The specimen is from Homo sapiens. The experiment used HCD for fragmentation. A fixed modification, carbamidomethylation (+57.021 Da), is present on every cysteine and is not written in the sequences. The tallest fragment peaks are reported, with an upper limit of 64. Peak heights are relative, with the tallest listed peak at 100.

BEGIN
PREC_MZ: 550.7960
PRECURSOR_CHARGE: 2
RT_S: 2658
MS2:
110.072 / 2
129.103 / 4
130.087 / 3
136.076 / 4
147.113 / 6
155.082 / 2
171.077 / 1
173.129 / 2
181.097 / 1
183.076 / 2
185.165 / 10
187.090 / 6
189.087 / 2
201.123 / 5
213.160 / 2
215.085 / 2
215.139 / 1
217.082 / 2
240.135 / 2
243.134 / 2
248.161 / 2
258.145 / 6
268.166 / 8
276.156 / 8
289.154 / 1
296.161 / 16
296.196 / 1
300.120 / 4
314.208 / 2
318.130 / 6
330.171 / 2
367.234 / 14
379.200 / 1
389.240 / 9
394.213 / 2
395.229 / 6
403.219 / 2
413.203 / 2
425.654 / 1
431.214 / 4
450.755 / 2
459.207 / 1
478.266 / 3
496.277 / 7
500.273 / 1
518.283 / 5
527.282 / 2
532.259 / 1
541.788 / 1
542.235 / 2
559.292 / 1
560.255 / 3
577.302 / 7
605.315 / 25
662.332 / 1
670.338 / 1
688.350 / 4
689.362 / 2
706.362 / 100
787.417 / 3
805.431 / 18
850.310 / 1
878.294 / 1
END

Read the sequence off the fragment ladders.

With a charge of 2+, the precursor at m/z 550.7960 amounts to 1099.577 Da as a neutral molecule.

Series: y; read from: C-terminus; start: water plus a proton (19.018):
y1 147.113: +128.095 = K
y2 276.156: +129.043 = E
y3 389.240: +113.084 = L/I
y4 518.283: +129.043 = E
y5 605.315: +87.032 = S
y6 706.362: +101.047 = T
y7 805.431: +99.069 = V
MH+ minus the last y ion: 295.15 = a gap (residues unknown)

b series read N-terminus first; origin at a proton (1.007):
b(n) 183.076: +182.069 = a gap (residues unknown)
b(n) 296.161: +113.085 = L/I
b(n) 395.229: +99.068 = V
b(n) 496.277: +101.048 = T

Sequence with mass gaps: <182.069>LVTSELEK. Any L could be I.

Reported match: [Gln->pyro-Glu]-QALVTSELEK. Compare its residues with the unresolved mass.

Gap 182.069 -> [Gln->pyro-Glu]-QA (182.069)
Calculated mass 1099.576 Da; observed 1099.577 Da.

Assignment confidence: 99%
Assigned peaks: 706.36 is y6; 605.32 is y5; 805.43 is y7; 296.16 is b3; 367.23 is a4; 185.17 is internal LV-CO; 389.24 is y3; 276.16 is y2; 268.17 is a3; 496.28 is b5; 147.11 is y1; 395.23 is b4; 258.15 is y2-H2O; 318.13 is internal TSE; 201.12 is internal VT; 518.28 is y4; 431.21 is internal TSEL; 300.12 is internal TSE-H2O; 688.35 is y6-H2O; 129.10 is y1-H2O; 130.09 is y1-NH3; 787.42 is y7-H2O; 478.27 is b5-H2O; 403.22 is y7++; 213.16 is internal LV; 217.08 is internal SE; 243.13 is internal EL; 450.76 is y8-H2O++; 183.08 is b2; 155.08 is a2; 394.21 is y7-H2O++; 189.09 is internal TS; 173.13 is internal VT-CO; 314.21 is internal LVT; 500.27 is y4-H2O; 541.79 is precursor-H2O++; 171.08 is internal TS-H2O; 215.14 is internal EL-CO; 459.21 is internal SELE; 296.20 is internal LVT-H2O